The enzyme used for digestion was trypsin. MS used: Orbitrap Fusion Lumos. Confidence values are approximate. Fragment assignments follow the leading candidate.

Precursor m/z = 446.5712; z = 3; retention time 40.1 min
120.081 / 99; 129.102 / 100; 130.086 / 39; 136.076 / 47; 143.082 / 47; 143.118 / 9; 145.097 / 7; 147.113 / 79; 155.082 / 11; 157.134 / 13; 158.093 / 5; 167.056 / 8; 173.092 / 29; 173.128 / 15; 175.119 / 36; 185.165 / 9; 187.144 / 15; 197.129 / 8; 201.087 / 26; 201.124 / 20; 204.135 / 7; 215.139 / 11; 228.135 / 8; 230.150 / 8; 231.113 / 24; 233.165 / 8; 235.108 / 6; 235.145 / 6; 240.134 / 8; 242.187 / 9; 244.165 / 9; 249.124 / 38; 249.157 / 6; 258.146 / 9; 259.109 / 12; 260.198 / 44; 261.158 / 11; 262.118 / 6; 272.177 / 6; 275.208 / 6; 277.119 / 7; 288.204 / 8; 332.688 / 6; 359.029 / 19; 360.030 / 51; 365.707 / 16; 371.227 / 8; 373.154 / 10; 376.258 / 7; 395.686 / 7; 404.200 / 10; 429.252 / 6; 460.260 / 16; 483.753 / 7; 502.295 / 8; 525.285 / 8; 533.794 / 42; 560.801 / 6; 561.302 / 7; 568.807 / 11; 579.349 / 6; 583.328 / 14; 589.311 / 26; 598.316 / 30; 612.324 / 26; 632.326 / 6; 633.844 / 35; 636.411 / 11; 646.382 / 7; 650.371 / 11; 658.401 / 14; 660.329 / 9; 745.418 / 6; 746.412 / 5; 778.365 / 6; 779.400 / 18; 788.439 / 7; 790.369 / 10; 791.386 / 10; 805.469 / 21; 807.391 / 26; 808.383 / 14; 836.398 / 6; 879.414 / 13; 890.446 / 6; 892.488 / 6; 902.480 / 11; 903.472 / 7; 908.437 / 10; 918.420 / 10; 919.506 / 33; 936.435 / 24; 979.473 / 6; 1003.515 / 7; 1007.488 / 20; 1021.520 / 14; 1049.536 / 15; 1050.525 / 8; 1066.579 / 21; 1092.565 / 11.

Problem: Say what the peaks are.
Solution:
imm(F): 120.081
y1-18: 129.102
y1-17: 130.086
b2: 143.082
y1: 147.113
y2-18: 242.187
y2: 260.198
y3-17: 371.227
y7(2+): 460.260
y4: 502.295
y8-17(2+): 525.285
y8(2+): 533.794
y9-18(2+): 589.311
y9(2+): 598.316
y5: 658.401
y6-17: 788.439
y6: 805.469
y7-17: 902.480
y7: 919.506
y8: 1066.579

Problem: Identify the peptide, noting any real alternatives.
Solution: AAEFNFRNQLK
Match probability: 0.99

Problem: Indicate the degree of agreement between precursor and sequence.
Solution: Referenced to the computed m/z of 446.5702, the error is +2.2 ppm.

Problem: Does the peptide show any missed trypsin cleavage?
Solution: 1 left uncut: after R7.

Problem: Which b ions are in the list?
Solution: b2.

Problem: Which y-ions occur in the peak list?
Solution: y1, y2, y4, y5, y6, y7, y8 and y9.